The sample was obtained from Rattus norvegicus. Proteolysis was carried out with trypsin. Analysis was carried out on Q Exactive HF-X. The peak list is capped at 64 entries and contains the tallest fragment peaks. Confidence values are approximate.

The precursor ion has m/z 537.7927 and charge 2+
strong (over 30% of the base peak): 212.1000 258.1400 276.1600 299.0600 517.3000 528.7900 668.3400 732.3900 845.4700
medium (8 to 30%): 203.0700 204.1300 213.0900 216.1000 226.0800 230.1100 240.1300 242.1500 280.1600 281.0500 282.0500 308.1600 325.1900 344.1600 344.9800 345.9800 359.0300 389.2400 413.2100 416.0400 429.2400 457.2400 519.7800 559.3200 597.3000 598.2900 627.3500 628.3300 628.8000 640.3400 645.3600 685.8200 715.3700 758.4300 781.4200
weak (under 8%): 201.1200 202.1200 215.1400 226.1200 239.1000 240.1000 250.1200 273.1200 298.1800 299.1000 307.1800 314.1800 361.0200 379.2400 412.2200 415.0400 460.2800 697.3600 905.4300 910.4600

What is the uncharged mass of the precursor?
Applying (m/z − 1.00728) × 2 yields 1073.571 Da.

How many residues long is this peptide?
10 residues in total.

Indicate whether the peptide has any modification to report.
No reportable modification.

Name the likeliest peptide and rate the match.
QTISQGAIEK
Confidence: 99%

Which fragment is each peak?
y7 732.3900
y5 517.3000
y2-H2O 258.1400
parent-H2O²⁺ 528.7900
y2 276.1600
y8 845.4700
b2-H2O 212.1000
b7-H2O 668.3400
y6-NH3 628.3300
y3 389.2400
b8-H2O 781.4200
y6 645.3600
internal-SQGA 344.1600
b2 230.1100
b6-H2O 597.3000
b3-H2O 325.1900
b2-NH3 213.0900
internal-SQ 216.1000
b4-NH3 413.2100
internal-GAI 242.1500
y6-H2O 627.3500
y7-NH3 715.3700
b6-NH3 598.2900
y4 460.2800
b4-H2O 412.2200
internal-SQG 273.1200
a2 202.1200
y6-H2O²⁺ 314.1800
b9-H2O 910.4600
internal-TI 215.1400

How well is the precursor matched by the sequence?
Calculated m/z: 537.7931; error: -0.8 ppm.

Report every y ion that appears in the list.
y2, y3, y4, y5, y6, y7 and y8.

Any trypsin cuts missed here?
No, none.

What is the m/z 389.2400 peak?
Ion: y3. m/z: 389.2400. Corresponds to the last 3 residues (IEK), charge 1+.